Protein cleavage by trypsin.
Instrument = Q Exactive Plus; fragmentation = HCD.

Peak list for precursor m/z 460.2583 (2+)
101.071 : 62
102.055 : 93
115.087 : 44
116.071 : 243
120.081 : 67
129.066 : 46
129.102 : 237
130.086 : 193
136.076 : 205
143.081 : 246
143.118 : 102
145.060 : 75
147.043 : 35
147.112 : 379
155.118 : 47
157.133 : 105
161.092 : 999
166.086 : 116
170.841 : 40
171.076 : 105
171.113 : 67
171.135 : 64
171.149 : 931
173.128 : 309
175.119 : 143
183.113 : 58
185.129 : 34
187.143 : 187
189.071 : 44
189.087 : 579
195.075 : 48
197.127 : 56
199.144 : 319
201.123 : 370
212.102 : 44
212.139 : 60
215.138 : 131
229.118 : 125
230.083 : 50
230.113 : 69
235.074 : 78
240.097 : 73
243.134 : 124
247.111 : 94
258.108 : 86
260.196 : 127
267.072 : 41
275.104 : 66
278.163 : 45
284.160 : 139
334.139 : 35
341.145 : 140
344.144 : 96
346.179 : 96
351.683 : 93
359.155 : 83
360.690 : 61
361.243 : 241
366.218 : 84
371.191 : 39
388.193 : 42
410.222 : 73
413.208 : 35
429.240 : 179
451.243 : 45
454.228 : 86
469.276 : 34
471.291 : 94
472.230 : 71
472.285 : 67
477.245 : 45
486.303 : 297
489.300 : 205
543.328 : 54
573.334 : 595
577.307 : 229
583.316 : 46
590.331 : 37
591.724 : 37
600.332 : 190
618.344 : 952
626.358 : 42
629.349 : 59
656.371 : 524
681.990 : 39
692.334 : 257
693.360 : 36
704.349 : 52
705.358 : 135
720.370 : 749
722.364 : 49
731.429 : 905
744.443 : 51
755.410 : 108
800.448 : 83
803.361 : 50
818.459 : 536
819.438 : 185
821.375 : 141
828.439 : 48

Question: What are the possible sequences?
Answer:
- TSIEQTLK [0.99]

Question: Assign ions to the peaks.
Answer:
161.092 a2
618.344 y5
731.429 y6
189.087 b2
818.459 y7
147.112 y1
361.243 y3
129.102 y1-H2O
489.300 y4
130.086 y1-NH3
600.332 y5-H2O
341.145 internal-EQT-H2O
284.160 b3-H2O
260.196 y2
171.076 b2-H2O
471.291 y4-H2O
102.055 imm E
366.218 y6++
800.448 y7-H2O
359.155 internal-EQT
101.071 imm Q
371.191 internal-IEQ